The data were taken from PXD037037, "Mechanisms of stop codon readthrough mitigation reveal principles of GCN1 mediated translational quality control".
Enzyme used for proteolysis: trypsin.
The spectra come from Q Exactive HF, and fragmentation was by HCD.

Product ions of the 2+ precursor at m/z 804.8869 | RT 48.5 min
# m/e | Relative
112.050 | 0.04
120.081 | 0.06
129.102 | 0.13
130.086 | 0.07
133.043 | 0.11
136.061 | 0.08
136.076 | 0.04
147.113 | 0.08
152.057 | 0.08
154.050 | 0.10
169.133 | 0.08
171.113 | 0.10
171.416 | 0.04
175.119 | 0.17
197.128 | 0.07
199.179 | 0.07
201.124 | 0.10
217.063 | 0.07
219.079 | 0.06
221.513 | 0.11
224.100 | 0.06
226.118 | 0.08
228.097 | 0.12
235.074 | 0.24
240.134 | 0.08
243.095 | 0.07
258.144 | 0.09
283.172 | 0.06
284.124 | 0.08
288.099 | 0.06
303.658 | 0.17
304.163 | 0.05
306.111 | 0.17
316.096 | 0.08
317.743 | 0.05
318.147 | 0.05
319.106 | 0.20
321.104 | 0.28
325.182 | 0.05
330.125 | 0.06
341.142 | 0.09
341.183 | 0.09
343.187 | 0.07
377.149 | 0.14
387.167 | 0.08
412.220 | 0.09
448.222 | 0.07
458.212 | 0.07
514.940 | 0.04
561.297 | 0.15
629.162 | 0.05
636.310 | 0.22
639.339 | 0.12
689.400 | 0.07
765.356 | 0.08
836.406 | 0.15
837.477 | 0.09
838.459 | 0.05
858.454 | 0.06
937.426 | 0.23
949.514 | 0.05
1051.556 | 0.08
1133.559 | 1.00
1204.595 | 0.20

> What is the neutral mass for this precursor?
The value is 1607.759 Da, the product of (m/z − 1.00728) and 2.

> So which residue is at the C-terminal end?
Arginine, R.

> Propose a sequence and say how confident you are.
VASM(ox)APVTAEGFQER (high, 99%)

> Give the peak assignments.
120.081 [immonium F], 171.113 [b2], 175.119 [y1], 240.134 [b3-H2O], 258.144 [b3], 288.099 [int ASM(ox)-H2O], 304.163 [y2], 306.111 [int ASM(ox)], 341.183 [b4-CH4SO], 377.149 [int ASM(ox)A], 387.167 [b4-H2O], 412.220 [b5-CH4SO], 458.212 [b5-H2O], 636.310 [y5], 765.356 [y6], 937.426 [y8], 1133.559 [y10], 1204.595 [y11]

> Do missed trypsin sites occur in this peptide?
No missed cleavages.

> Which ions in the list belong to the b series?
b2 and b3.

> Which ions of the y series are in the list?
y1, y2, y5, y6, y8, y10 and y11.

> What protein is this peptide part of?
Cytoplasmic 60S subunit biogenesis factor ZNF622 (ZNF622, Q969S3, Homo sapiens), residues 36 to 50.